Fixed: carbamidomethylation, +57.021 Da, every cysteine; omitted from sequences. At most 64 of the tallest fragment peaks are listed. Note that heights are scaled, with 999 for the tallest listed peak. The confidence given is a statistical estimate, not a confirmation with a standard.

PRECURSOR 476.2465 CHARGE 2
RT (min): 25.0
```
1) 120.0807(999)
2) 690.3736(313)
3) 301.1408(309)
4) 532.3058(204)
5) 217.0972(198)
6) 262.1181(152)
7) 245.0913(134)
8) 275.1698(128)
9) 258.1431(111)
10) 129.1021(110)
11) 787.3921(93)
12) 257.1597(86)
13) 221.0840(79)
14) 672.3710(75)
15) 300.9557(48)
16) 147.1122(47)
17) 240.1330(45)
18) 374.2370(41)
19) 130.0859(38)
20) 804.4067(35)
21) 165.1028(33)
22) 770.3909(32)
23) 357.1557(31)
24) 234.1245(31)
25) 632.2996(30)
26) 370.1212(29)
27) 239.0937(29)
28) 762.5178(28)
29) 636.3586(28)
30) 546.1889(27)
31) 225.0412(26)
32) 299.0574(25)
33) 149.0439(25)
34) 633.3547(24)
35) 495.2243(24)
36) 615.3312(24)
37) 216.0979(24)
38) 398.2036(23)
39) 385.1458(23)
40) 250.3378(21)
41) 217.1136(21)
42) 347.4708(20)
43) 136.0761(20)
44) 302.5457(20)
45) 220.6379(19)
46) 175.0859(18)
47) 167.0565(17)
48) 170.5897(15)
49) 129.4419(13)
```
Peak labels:
* 120.0807 = immonium F
* 129.1021 = y1-H2O
* 130.0859 = y1-NH3
* 147.1122 = y1
* 216.0979 = int GTG
* 234.1245 = a2
* 245.0913 = b2-NH3
* 257.1597 = y2-H2O
* 258.1431 = y2-NH3
* 262.1181 = b2
* 275.1698 = y2
* 374.2370 = y3
* 532.3058 = y5
* 633.3547 = y6
* 672.3710 = y7-H2O
* 690.3736 = y7
* 787.3921 = y8-NH3
Candidates, best first:
* FNGTGTVQK (0.99)
Mods: none
Molecular formula: C41H66N12O14
Monoisotopic mass: 950.4821 Da
Share of listed intensity explained: 66%
Backbone bonds with an ion: 6 of 8
From protein: LIM/homeobox protein Lhx9 (LHX9, Q9NQ69)
Organism: Homo sapiens
Observed mass: 950.478 Da

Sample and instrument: The biological material was derived from Homo sapiens. Fragmentation technique: HCD.